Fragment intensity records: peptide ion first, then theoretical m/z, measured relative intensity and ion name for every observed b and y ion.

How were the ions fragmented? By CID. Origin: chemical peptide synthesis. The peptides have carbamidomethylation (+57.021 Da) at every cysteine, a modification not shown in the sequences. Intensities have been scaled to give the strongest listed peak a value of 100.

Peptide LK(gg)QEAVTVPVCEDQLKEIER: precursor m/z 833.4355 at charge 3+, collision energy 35
1) m/z 304.1616 | y 2 | ion y2
2) m/z 337.6952 | y 1 | ion y5++
3) m/z 356.2292 | y 17 | ion b2
4) m/z 417.2456 | y 5 | ion y3
5) m/z 458.2665 | y 3 | ion y7++
6) m/z 484.2878 | y 15 | ion b3
7) m/z 515.7800 | y 3 | ion y8++
8) m/z 546.2882 | y 8 | ion y4
9) m/z 580.3013 | y 1 | ion y9++
10) m/z 613.3304 | y 6 | ion b4
11) m/z 660.3167 | y 12 | ion y10++
12) m/z 670.3556 | y 2 | ion b11++
13) m/z 674.3832 | y 6 | ion y5
14) m/z 684.3675 | y 9 | ion b5
15) m/z 709.8508 | y 6 | ion y11++
16) m/z 758.3772 | y 100 | ion y12++
17) m/z 783.4359 | y 23 | ion b6
18) m/z 787.4672 | y 4 | ion y6
19) m/z 807.9114 | y 15 | ion y13++
20) m/z 858.4352 | y 27 | ion y14++
21) m/z 884.4836 | y 6 | ion b7
22) m/z 907.9695 | y 52 | ion y15++
23) m/z 915.5258 | y 8 | ion y7
24) m/z 943.4880 | y 59 | ion y16++
25) m/z 983.5520 | y 21 | ion b8
26) m/z 1008.0093 | y 22 | ion y17++
27) m/z 1030.5527 | y 4 | ion y8
28) m/z 1041.5304 | y 2 | ion b17++
29) m/z 1072.0386 | y 48 | ion y18++
30) m/z 1098.0725 | y 1 | ion b18++
31) m/z 1159.5953 | y 3 | ion y9
32) m/z 1162.5938 | y 4 | ion b19++
33) m/z 1179.6732 | y 1 | ion b10
34) m/z 1193.1075 | y 1 | ion y19++
35) m/z 1319.6260 | y 5 | ion y10
36) m/z 1418.6945 | y 1 | ion y11
37) m/z 1515.7472 | y 34 | ion y12
38) m/z 1614.8156 | y 1 | ion y13
39) m/z 1715.8633 | y 1 | ion y14

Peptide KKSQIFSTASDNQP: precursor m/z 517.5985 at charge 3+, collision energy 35
1) m/z 460.7636 | y 2 | ion b8++
2) m/z 496.2822 | y 4 | ion b9++
3) m/z 539.7982 | y 12 | ion b10++
4) m/z 597.3117 | y 3 | ion b11++
5) m/z 654.3331 | y 6 | ion b12++
6) m/z 718.3624 | y 100 | ion b13++

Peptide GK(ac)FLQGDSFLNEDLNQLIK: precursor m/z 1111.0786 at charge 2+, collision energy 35
1) m/z 373.2809 | y 5 | ion y3
2) m/z 375.2027 | y 18 | ion b3
3) m/z 488.2867 | y 11 | ion b4
4) m/z 501.3395 | y 8 | ion y4
5) m/z 543.7931 | y 1 | ion y9++
6) m/z 568.2928 | y 1 | ion b10++
7) m/z 600.3351 | y 2 | ion y10++
8) m/z 615.3824 | y 17 | ion y5
9) m/z 616.3453 | y 16 | ion b5
10) m/z 673.3668 | y 5 | ion b6
11) m/z 689.8355 | y 1 | ion b12++
12) m/z 717.3854 | y 1 | ion y12++
13) m/z 728.4665 | y 17 | ion y6
14) m/z 747.3490 | y 2 | ion b13++
15) m/z 788.3937 | y 13 | ion b7
16) m/z 803.8910 | y 1 | ion b14++
17) m/z 843.4935 | y 38 | ion y7
18) m/z 860.9125 | y 1 | ion b15++
19) m/z 867.4388 | y 8 | ion y15++
20) m/z 875.4258 | y 11 | ion b8
21) m/z 923.9809 | y 16 | ion y16++
22) m/z 924.9418 | y 15 | ion b16++
23) m/z 972.5360 | y 40 | ion y8
24) m/z 981.4838 | y 22 | ion b17++
25) m/z 997.5151 | y 29 | ion y17++
26) m/z 1022.4942 | y 18 | ion b9
27) m/z 1038.0259 | y 6 | ion b18++
28) m/z 1082.5679 | y 10 | ion y18++
29) m/z 1086.5790 | y 82 | ion y9
30) m/z 1135.5782 | y 18 | ion b10
31) m/z 1199.6631 | y 54 | ion y10
32) m/z 1249.6212 | y 13 | ion b11
33) m/z 1346.7314 | y 36 | ion y11
34) m/z 1378.6637 | y 19 | ion b12
35) m/z 1433.7634 | y 51 | ion y12
36) m/z 1493.6907 | y 12 | ion b13
37) m/z 1548.7904 | y 23 | ion y13
38) m/z 1605.8119 | y 100 | ion y14
39) m/z 1606.7748 | y 41 | ion b14
40) m/z 1720.8177 | y 9 | ion b15
41) m/z 1733.8705 | y 27 | ion y15
42) m/z 1846.9545 | y 9 | ion y16
43) m/z 1848.8762 | y 6 | ion b16
44) m/z 1961.9603 | y 8 | ion b17
45) m/z 1994.0229 | y 4 | ion y17